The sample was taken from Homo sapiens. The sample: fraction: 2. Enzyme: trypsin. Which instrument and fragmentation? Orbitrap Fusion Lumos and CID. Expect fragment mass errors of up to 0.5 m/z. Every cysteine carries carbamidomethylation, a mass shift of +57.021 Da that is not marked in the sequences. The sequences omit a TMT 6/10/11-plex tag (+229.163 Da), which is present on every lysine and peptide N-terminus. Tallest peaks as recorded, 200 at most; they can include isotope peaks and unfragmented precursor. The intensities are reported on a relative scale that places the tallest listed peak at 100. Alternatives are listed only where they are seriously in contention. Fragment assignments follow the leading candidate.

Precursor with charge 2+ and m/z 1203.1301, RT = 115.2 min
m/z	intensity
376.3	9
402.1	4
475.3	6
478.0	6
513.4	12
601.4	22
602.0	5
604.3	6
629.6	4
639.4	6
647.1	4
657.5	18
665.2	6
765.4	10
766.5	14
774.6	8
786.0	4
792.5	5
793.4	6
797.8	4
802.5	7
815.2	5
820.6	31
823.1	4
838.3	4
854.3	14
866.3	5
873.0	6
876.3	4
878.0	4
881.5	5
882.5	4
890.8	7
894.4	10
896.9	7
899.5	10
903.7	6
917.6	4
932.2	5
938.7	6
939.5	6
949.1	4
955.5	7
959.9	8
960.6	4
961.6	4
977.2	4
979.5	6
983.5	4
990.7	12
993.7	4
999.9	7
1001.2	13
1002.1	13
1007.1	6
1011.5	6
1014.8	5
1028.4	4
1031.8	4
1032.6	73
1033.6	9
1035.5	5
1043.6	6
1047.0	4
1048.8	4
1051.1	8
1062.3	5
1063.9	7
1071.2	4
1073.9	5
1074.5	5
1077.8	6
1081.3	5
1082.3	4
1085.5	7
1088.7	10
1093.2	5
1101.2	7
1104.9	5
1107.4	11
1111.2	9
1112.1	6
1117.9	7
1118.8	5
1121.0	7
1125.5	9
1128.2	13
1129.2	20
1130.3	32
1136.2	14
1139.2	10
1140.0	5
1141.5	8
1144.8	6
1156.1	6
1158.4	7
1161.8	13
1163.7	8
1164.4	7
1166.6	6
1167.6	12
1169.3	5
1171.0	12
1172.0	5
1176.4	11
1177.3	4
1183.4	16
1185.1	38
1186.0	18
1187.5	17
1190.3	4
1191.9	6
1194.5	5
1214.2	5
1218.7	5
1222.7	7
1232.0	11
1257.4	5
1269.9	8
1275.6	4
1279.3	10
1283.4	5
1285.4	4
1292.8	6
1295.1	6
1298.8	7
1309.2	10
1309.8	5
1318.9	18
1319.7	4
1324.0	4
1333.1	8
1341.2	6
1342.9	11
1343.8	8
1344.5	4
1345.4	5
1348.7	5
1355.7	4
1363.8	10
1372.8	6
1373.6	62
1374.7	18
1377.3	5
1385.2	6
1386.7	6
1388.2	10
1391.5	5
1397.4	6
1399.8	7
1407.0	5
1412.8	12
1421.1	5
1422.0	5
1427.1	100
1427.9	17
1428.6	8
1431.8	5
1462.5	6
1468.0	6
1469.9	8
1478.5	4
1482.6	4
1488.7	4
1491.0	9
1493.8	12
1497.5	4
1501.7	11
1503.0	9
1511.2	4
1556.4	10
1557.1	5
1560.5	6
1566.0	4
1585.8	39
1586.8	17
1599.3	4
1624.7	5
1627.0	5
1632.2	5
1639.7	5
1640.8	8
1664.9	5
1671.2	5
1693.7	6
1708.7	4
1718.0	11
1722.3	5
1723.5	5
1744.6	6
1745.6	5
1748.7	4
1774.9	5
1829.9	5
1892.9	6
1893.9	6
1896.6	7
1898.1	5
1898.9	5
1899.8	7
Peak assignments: y1 (376.3), y2 (475.3), y4 (766.5), y6 (1043.6), y8 (1187.5), y9 (1373.6), y10 (1488.7), y11 (1585.8), y14 (1892.9), b3 (513.4), b5 (657.5), b6 (820.6), b7 (917.6), b8 (1032.6), b9 (1218.7), b13 (1639.7), y9-H2O (1355.7), b5-H2O (639.4), b6-H2O (802.5), b7-H2O (899.5), a6 (792.5), b8 M+1 (1033.6), y9 M+1 (1374.7), y11 M+1 (1586.8), y14 M+1 (1893.9)
Leading candidate: LGLGSYPDWGSNYYQVK - 99%
PTMs: only the fixed ones | Mass error: -0.5 ppm | Matched intensity: 23% | Cleavages seen: 10 of 16 | Source protein: FAD synthase (FLAD1, Q8NFF5) | Protein positions: 308-324 | Organism: Homo sapiens | Order not fixed by the main ion series: L1-L3, G4-S5, G10-S11, N12-Y13, Y14-Q15